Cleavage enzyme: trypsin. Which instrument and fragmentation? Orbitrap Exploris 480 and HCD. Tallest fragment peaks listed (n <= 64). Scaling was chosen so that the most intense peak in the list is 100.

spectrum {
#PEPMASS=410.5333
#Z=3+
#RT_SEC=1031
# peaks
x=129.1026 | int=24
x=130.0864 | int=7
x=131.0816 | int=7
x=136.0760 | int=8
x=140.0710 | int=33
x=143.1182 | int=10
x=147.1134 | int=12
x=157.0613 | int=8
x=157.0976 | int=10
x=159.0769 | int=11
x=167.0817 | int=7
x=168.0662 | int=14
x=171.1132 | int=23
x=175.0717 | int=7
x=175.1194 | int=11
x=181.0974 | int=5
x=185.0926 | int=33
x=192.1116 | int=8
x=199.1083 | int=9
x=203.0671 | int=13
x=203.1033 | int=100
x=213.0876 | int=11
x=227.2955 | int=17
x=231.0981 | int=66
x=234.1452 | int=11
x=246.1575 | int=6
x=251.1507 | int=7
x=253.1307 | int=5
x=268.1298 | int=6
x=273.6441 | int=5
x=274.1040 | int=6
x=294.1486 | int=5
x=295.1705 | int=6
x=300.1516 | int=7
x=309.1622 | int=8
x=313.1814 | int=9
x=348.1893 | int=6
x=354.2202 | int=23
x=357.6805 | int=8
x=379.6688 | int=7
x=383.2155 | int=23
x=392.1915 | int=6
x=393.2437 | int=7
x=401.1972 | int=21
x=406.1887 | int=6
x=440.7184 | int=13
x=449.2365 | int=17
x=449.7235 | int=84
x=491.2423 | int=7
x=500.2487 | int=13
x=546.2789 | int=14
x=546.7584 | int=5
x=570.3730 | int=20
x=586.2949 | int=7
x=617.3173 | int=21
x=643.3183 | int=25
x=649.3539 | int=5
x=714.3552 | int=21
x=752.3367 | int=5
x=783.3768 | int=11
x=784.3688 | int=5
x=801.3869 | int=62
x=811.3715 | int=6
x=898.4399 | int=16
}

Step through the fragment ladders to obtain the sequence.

Taking the precursor at m/z 410.5333 with its charge of 3+, we get a neutral mass of 1228.578 Da.

Here is the y series, read from the C-terminus and starting from water plus a proton (19.018):
y1 147.1134: +128.0956 = K
y2 234.1452: +87.0318 = S
y3 348.1893: +114.0441 = N
y4 449.2365: +101.0472 = T
y5 586.2949: +137.0584 = H
y6 643.3183: +57.0234 = G
y7 714.3552: +71.0369 = A
y8 801.3869: +87.0317 = S
y9 898.4399: +97.0530 = P
The gap from the last y ion to the whole peptide (MH+) is 331.15, which corresponds to a gap, not read here

The steps fix {331.15}PSAGHTNSK, where a mass stands for residues that they leave open.

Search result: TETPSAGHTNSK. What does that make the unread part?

The gap of 331.15 is TET, calculated 331.138.
Its calculated mass is 1228.568 Da, and the precursor gives 1228.578.

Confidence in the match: 90%
Assigned peaks: y1-H2O (129.1026); y1-NH3 (130.0864); int. SA-CO (131.0816); y1 (147.1134); int. PS-CO (157.0976); int. SA (159.0769); int. PS-H2O (167.0817); int. TP-CO (171.1132); int. TP-H2O (181.0974); int. PS (185.0926); int. TP (199.1083); a2 (203.1033); b2-H2O (213.0876); b2 (231.0981); y2 (234.1452); y9+++ (300.1516); y3 (348.1893); y7++ (357.6805); y8-H2O++ (392.1915); y8++ (401.1972); y9-H2O++ (440.7184); y4 (449.2365); y9++ (449.7235); y10-H2O++ (491.2423); y10++ (500.2487); y5 (586.2949); y6 (643.3183); y7 (714.3552); y8-H2O (783.3768); y8 (801.3869); y9 (898.4399)